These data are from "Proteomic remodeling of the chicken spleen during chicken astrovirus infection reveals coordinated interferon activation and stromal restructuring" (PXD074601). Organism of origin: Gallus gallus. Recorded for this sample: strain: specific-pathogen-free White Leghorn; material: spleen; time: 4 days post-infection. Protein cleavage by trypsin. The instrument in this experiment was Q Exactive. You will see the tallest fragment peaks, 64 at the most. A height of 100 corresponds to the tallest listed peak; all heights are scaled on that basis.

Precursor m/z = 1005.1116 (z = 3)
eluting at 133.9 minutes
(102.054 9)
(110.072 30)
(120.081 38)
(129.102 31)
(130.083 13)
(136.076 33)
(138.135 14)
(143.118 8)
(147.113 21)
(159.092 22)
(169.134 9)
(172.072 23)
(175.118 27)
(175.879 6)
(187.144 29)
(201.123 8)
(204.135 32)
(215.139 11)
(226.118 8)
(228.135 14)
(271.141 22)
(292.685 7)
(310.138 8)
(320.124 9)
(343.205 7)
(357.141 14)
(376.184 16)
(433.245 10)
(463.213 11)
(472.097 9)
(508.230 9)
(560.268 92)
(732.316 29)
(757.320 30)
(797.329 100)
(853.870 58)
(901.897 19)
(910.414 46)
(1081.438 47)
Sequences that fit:
- GNVANPHTSHC[+45.9877]LGSGDILISC[+45.9877]LGDPSGN[+0.9840]GK (prob. 90%)
Elemental formula: C122H197N37O44S4
Cleavages seen: 12 of 29
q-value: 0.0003
Protein match: Methanethiol oxidase (SELENBP1, A0A8V1ABZ5)
Position in protein: 113-142
Species: Gallus gallus
Neutral mass: 3012.313 Da
Matched peaks: {"y1 +K": 147.113, "y2 +G": 204.135, "y4 +GN[+0.9840]": 376.184, "y5 +S": 463.213, "y6 +P": 560.268, "y8 +GD": 732.316, "y11 +SC[+45.9877]L": 1081.438, "b2 +GN": 172.072, "b3 +V": 271.141, "b16^2": 797.329, "b17^2 +I": 853.870, "b18^2 +L": 910.414, "y1-H2O": 129.102, "b18-NH3^2": 901.897, "internal-IS": 201.123, "internal-GDPS": 357.141, "imm. H": 110.072}